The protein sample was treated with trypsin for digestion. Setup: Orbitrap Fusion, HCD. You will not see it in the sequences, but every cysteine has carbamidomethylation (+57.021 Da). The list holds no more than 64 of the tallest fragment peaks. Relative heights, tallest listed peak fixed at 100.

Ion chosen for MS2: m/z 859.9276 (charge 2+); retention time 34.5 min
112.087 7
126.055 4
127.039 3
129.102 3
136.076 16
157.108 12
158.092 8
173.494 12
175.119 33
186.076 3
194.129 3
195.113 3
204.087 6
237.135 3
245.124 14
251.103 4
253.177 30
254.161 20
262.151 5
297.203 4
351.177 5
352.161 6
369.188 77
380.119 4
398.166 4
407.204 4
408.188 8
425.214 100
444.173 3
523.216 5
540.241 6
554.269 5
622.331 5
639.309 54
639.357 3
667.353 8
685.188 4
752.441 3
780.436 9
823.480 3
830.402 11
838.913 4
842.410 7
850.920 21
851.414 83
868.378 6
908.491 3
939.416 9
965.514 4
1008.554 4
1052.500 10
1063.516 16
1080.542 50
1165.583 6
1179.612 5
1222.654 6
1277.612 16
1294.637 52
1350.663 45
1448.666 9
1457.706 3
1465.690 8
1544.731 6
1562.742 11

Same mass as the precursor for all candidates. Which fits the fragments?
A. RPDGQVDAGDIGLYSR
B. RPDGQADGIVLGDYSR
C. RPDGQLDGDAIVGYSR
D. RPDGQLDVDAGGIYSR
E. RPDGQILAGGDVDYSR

E, which is RPDGQILAGGDVDYSR. The b and y ions that match come to 13 for A, 15 for B, 15 for C, 15 for D and 24 for E.

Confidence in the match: 99%
Interpreted peaks: 112.087 = imm(R-NH3), 136.076 = imm(Y), 157.108 = y1-H2O, 158.092 = y1-NH3, 175.119 = y1, 237.135 = b2-NH3, 245.124 = y2-NH3, 251.103 = int. YS, 254.161 = b2, 262.151 = y2, 351.177 = b3-H2O, 352.161 = b3-NH3, 369.188 = b3, 398.166 = int. PDGQ, 407.204 = y3-H2O, 408.188 = y3-NH3, 425.214 = y3, 523.216 = y4-NH3, 540.241 = y4, 554.269 = b5, 639.309 = y5, 639.357 = a6, 667.353 = b6, 752.441 = a7, 780.436 = b7, 850.920 = prec-H2O^2, 851.414 = prec-NH3^2, 868.378 = y8, 908.491 = b9, 939.416 = y9, 965.514 = b10, 1052.500 = y10, 1063.516 = b11-NH3, 1080.542 = b11, 1165.583 = y11, 1179.612 = b12, 1277.612 = b13-NH3, 1294.637 = b13, 1350.663 = y13, 1448.666 = y14-NH3, 1457.706 = b14, 1465.690 = y14, 1544.731 = b15, 1562.742 = y15